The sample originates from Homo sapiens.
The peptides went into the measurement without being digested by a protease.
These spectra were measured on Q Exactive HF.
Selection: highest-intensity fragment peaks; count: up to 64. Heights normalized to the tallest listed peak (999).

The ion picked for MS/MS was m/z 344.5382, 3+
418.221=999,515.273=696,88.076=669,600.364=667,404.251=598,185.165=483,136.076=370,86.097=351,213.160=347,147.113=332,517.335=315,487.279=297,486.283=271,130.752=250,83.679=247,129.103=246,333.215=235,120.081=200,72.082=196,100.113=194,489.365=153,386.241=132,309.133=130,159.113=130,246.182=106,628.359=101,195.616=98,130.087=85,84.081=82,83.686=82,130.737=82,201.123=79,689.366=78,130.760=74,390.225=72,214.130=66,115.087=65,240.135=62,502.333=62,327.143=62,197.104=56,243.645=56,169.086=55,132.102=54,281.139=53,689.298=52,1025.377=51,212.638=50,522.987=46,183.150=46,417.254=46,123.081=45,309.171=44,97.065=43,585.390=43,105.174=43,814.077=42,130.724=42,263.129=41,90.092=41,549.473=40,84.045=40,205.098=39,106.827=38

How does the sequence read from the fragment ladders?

Precursor at m/z 344.5382 and 3+, hence neutral mass 1030.593 Da.

The y series is read from the C-terminus and starts from water plus a proton (19.018):
y1 147.113: +128.095 = K
y2 246.182: +99.069 = V
y3 333.215: +87.033 = S
y4 404.251: +71.036 = A
y5 517.335: +113.084 = L/I
Whole peptide (MH+) minus the last y ion: 514.27 = an open gap

Stepping through the b ions from the N-terminus, beginning from a proton (1.007):
b2 214.130: +213.123 = a gap that could be G + R, or N + V
b4 418.221: +204.091 = a gap that could be F + G
b5 515.273: +97.052 = P
b6 628.359: +113.086 = L/I

From these steps alone: [gap 213.123][gap 204.091]PLASVK. Any L could be I.

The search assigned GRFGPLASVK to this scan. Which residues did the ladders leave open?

213.123 = GR (calculated 213.123)
204.091 = FG (calculated 204.090)
Calculated mass 1030.592 Da; observed 1030.593 Da.

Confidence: almost certain, 99%
Fragment annotation: y1 at 147.113; y2 at 246.182; y3 at 333.215; y4 at 404.251; y5 at 517.335; b2 at 214.130; b4 at 418.221; b5 at 515.273; b6 at 628.359; y1-H2O at 129.103; y1-NH3 at 130.087; y4-H2O at 386.241; b2-NH3 at 197.104; a4 at 390.225; a5 at 487.279; a6 at 600.364; internal FG at 205.098; immonium V at 72.082; immonium K-NH3 at 84.081; immonium L/I at 86.097; immonium F at 120.081